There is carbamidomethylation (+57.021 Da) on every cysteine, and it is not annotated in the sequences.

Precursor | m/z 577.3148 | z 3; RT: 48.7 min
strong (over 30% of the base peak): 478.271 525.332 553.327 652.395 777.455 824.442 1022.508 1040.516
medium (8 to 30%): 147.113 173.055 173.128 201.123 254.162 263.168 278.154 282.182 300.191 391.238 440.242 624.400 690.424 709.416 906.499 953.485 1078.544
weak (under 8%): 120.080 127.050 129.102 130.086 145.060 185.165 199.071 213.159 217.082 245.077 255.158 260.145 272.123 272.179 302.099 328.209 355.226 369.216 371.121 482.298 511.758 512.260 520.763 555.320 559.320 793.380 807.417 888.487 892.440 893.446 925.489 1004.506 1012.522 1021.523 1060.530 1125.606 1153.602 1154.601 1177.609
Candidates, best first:
- RPWIVGDESIVSLMK (prob. 99%)
PTMs: none | Molecular formula: C78H128N20O22S | Cleavages seen: 13 of 14 | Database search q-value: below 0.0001 | From protein: Kynureninase (Kynu, Q9CXF0) | Species: Mus musculus | Neutral mass: 1728.923 Da | Residues whose order the peaks leave open: R1-P2
Annotation: y(1) at 147.113, y(2) at 278.154, y(3) at 391.238, y(4) at 478.271, y(6) at 690.424, y(7) at 777.455, y(8) at 906.499, y(9) at 1021.523, y(10) at 1078.544, y(11) at 1177.609, b(2) at 254.162, b(3) at 440.242, b(4) at 553.327, b(5) at 652.395, b(6) at 709.416, b(7) at 824.442, b(8) at 953.485, b(9) at 1040.516, b(9)^2 at 520.763, b(10) at 1153.602, y(1)-H2O at 129.102, y(1)-NH3 at 130.086, y(2)-H2O at 260.145, y(8)-H2O at 888.487, y(9)-NH3 at 1004.506, y(10)-H2O at 1060.530, b(7)-NH3 at 807.417, b(9)-H2O at 1022.508, b(9)-H2O^2 at 511.758, a(4) at 525.332, a(5) at 624.400, a(8) at 925.489, a(9) at 1012.522, a(10) at 1125.606, int. GD-CO at 145.060, int. GD at 173.055, int. SI-CO at 173.128, int. IV-CO at 185.165, int. ES-H2O at 199.071, int. SI at 201.123, int. IV at 213.159, int. ES at 217.082, int. DE at 245.077, int. VGD at 272.123, int. SIV-H2O at 282.182, int. SIV at 300.191, int. GDE at 302.099, b(9)-H2O^2+i at 512.260, b(10)+i at 1154.601

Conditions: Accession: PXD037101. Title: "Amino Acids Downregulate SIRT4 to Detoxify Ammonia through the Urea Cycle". Derived from Mus musculus. Sample details: material: liver; extract: carbamyl-lysine peptide immunoenrichment. Proteins were proteolysed with trypsin. Instrument = Orbitrap Fusion Lumos; fragmentation = HCD.